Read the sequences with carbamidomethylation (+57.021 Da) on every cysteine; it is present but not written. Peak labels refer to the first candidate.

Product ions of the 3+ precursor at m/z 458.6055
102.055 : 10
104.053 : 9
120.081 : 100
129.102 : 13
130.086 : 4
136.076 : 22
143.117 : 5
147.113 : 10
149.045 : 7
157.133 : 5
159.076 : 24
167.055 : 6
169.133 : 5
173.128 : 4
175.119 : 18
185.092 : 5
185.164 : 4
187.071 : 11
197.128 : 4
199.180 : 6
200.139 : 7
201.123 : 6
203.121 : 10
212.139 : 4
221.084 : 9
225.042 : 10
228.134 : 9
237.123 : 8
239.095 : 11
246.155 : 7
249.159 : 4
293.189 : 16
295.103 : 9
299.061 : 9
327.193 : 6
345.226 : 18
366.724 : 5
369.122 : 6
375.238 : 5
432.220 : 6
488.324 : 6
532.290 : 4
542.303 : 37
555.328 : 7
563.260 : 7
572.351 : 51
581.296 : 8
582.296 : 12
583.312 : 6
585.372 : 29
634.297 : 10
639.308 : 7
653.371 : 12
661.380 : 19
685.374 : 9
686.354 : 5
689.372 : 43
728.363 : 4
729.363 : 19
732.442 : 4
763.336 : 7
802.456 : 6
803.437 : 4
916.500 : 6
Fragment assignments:
175.12,y1 +R
246.16,y2 +A
345.23,y3 +V
572.35,y5 +NI
542.30,b5
689.37,b6 +F
802.46,b7 +L
916.50,b8 +N
555.33,y5-NH3
661.38,a6
120.08,F immonium
Proposed sequence: RITGNFLNIVAR
Assignment confidence: 99%
Runners-up: -
Bonds covered: 7 of 11; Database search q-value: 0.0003; Source protein: Cell division protein FtsA (ftsA, A0A139KTW5); Residues: 150-161; Species: Bacteroides intestinalis; Observed mass: 1372.795 Da; Order taken from the database: R1-N5
Looks chimeric with: VQSALLEAMQER [z=3] - b2 228.13, y3 432.22, y4 563.26, y5 634.30, y6 763.34

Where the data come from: Cleavage enzyme: trypsin. MS/MS on Orbitrap Exploris 480, fragmentation by HCD.